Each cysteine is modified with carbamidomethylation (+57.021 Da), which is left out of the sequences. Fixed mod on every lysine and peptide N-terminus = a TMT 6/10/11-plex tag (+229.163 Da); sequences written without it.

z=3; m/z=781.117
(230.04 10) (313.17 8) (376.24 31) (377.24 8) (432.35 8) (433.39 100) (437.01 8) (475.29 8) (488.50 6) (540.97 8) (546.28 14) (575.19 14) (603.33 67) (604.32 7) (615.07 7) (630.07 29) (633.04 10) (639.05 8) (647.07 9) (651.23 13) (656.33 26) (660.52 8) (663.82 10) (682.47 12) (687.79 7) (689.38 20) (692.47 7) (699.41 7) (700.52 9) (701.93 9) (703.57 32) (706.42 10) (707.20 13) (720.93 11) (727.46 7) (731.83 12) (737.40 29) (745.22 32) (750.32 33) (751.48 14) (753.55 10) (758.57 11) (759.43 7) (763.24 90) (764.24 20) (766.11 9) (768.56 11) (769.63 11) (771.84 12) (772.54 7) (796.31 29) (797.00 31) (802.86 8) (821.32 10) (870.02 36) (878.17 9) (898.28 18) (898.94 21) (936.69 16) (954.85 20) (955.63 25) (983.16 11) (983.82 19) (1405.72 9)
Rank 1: SYIIDPLNLFWFGIGK - very strong, 99%
Theoretical neutral mass: 2340.3288 Da | Intensity explained: 48% | Protein: Prominin-1 (PROM1, O43490) | Location: 785-800 | Residues the ladder does not order: S1-I4, P6-L7, N8-L9
Marked peaks:
* 376.24 = y1
* 377.24 = y1 isotope
* 433.39 = y2
* 546.28 = y3
* 575.19 = b3-H2O
* 603.33 = y4
* 604.32 = y4 isotope
* 630.07 = b9²⁺
* 656.33 = y9²⁺
* 703.57 = b10²⁺
* 706.42 = b4
* 750.32 = y5
* 751.48 = y5 isotope
* 796.31 = b11²⁺
* 821.32 = b5
* 870.02 = b12²⁺
* 898.94 = b13²⁺
* 936.69 = y6
* 954.85 = b14²⁺
* 983.82 = b15²⁺
* 1405.72 = b10

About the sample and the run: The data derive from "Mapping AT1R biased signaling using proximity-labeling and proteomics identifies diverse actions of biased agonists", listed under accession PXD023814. Species sampled: Homo sapiens. Recorded for this sample: material: cells (streptavidin-enriched proximity-labeled proteins); genotype: doxycycline-inducible AT1R-APEX overexpression; extract: biotin-streptavidin enrichment; method: TMT multiplexed labeling, Orbitrap. Digested with trypsin. The fragmentation method was CID. Fragment m/z values are accurate only to about 0.5.